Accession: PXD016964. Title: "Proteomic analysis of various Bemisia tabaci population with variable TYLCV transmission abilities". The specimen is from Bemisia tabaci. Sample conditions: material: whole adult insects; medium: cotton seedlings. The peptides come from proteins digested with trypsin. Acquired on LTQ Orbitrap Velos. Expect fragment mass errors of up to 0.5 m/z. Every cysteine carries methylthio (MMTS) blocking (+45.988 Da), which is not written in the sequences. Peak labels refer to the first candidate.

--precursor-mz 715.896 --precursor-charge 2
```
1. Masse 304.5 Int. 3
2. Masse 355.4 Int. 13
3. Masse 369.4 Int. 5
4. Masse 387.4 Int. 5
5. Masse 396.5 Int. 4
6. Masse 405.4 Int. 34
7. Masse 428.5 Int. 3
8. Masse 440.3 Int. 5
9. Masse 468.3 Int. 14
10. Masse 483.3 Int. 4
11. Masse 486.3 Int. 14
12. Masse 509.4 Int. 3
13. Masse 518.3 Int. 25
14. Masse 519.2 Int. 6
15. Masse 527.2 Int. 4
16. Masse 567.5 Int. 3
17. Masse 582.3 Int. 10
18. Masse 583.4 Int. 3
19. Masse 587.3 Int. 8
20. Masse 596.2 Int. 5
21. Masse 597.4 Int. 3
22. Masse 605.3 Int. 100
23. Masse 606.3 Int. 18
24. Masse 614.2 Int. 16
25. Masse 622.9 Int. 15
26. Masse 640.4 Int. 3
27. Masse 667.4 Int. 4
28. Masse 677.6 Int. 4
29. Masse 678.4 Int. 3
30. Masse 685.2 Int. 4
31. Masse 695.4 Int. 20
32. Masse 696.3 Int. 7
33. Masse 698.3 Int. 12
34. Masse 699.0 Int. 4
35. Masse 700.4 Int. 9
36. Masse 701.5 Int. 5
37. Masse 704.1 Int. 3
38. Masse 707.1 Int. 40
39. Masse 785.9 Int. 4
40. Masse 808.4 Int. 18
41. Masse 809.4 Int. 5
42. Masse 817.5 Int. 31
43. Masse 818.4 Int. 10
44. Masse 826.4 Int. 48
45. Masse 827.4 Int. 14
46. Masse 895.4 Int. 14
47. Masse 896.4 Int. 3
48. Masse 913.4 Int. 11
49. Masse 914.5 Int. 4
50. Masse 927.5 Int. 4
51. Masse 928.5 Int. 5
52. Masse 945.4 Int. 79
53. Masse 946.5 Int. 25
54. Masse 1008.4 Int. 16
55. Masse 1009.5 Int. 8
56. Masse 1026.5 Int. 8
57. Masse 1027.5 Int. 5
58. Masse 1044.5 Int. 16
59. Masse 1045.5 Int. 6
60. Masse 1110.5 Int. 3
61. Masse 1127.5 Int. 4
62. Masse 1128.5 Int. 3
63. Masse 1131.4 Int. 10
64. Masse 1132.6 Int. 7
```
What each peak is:
468.3  b5-H2O+
486.3  b5+
518.3  y4+
519.2  y4+ isotope
587.3  y5-H2O+
596.2  b6-H2O+
605.3  y5+
606.3  y5+ isotope
614.2  b6+
622.9  y11++
695.4  b7-H2O+
700.4  y6-H2O+
701.5  y6-H2O+ isotope
707.1  parent-H2O++
808.4  b8-H2O+
817.5  y7+
818.4  y7+ isotope
826.4  b8+
827.4  b8+ isotope
895.4  b9-H2O+
913.4  b9+
914.5  b9+ isotope
927.5  y8-H2O+
928.5  y8-NH3+
945.4  y8+
946.5  y8+ isotope
1008.4  b10-H2O+
1044.5  y9+
1045.5  y9+ isotope
1110.5  b11-NH3+
1127.5  b11+
1128.5  b11+ isotope
Possible sequences:
1) ADLSVQVLSLTER, probability 99%
Elemental formula: C61H107N17O22; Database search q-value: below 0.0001; Protein's organism: Bemisia tabaci; Residues whose order the peaks leave open: A1-D2, L3-S4, V7-L8, L10-T11, E12-R13